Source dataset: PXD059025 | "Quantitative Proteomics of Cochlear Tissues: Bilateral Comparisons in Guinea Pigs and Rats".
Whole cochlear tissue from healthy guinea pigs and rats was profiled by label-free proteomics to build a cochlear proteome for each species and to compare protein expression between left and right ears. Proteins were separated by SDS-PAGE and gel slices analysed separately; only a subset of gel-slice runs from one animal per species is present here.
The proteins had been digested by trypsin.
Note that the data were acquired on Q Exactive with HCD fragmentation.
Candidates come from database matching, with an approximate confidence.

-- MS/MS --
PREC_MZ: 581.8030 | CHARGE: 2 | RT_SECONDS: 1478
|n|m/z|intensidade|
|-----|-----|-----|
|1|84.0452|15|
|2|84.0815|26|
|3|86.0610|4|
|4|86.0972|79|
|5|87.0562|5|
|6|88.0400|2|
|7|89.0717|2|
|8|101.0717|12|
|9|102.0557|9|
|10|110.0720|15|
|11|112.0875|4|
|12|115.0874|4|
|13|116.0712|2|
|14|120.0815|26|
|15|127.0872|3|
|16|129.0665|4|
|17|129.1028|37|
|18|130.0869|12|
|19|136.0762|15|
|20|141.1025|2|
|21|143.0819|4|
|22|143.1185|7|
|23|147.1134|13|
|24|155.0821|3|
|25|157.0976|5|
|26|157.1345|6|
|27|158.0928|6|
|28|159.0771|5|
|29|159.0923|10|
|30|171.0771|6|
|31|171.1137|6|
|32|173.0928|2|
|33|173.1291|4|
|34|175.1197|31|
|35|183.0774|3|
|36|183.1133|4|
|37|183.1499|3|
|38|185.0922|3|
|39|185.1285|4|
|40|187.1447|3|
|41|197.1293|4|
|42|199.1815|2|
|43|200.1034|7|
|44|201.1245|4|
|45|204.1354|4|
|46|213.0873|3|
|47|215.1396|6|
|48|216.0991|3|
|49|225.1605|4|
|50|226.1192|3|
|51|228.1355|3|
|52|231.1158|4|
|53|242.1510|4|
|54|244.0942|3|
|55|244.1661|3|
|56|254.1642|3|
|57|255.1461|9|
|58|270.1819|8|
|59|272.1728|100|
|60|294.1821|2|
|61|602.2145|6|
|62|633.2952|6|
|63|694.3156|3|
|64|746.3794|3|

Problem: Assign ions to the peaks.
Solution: y_1 (175.1197) | y_2 (272.1728) | y_6 (694.3156) | b_2 (157.0976) | b_3 (270.1819) | y_1-NH3 (158.0928) | y_2-H2O (254.1642) | y_2-NH3 (255.1461) | a_2 (129.1028) | GL-CO internal (143.1185) | LA-CO internal (157.1345) | GL internal (171.1137) | DP-CO internal (185.0922) | LA internal (185.1285) | AQ internal (200.1034) | DP internal (213.0873) | GLA internal (242.1510) | Q-NH3 immonium (84.0452) | L/I immonium (86.0972) | D immonium (88.0400) | Q immonium (101.0717) | R-NH3 immonium (112.0875) | Y immonium (136.0762)

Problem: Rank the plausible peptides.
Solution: VGLAQYSGDPR
Match confidence: good
Competing matches: none close

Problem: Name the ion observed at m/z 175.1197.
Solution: The identity of the m/z 175.1197 peak is y_1: the last residue (R), charge 1+.

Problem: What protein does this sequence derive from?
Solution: Collagen alpha-1(XIV) chain (COL14A1, A0A286XTG1, Cavia porcellus), residues 198 to 208.

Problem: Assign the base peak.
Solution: The ion observed at m/z 272.1728 is y_2. It represents the last 2 residues (PR), charge 1+.

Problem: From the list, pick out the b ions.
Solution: b2 and b3.